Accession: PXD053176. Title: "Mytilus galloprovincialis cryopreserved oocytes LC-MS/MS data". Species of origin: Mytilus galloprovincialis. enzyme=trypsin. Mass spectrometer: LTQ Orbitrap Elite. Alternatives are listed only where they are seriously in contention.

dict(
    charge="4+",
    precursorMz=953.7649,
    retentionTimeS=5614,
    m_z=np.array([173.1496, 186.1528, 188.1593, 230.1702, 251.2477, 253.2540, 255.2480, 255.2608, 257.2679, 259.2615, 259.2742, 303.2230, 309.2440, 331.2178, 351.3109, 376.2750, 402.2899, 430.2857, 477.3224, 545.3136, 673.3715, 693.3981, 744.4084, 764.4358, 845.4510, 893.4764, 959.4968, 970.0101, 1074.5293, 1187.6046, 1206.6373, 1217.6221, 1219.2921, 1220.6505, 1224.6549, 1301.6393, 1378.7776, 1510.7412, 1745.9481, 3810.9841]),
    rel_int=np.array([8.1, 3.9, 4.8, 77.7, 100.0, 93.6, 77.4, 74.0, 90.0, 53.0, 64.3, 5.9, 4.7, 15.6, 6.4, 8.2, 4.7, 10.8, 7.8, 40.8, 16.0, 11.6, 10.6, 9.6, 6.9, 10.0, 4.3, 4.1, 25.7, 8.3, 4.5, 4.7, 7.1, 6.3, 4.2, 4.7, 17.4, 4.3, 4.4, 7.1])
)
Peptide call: (tmt)-TVDQATNDINSK(tmt)QSIASSDQK(tmt)EASETK(tmt) (99%)
Modified residues: a TMT 6/10/11-plex tag on the N-terminus, a TMT 6/10/11-plex tag on K12, a TMT 6/10/11-plex tag on K21 and a TMT 6/10/11-plex tag on K27 | Monoisotopic mass: 3811.0258 Da | Precursor mass error: +1.2 ppm | Explained intensity: 34% | Cleavages seen: 18 of 26 | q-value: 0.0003 | Neutral mass: 3811.030 Da | Order not fixed by the main ion series: S11-K12, S14-D19, Q20-K21, S24-E25
Identified fragments: 230.1702 -> tag ion, 545.3136 -> b3+, 1074.5293 -> b8+, 1378.7776 -> y8+, 673.3715 -> b4+, 331.2178 -> b1+, 693.3981 -> y4+, 430.2857 -> b2+, 744.4084 -> b5+, 893.4764 -> y6+, 764.4358 -> y5+, 1187.6046 -> b9+, 376.2750 -> y1+, 477.3224 -> y2+, 845.4510 -> b6+, 303.2230 -> a1+, 1301.6393 -> b10+, 402.2899 -> a2+, 1217.6221 -> b19++, 1745.9481 -> b12+, 959.4968 -> b7+, 970.0101 -> y14++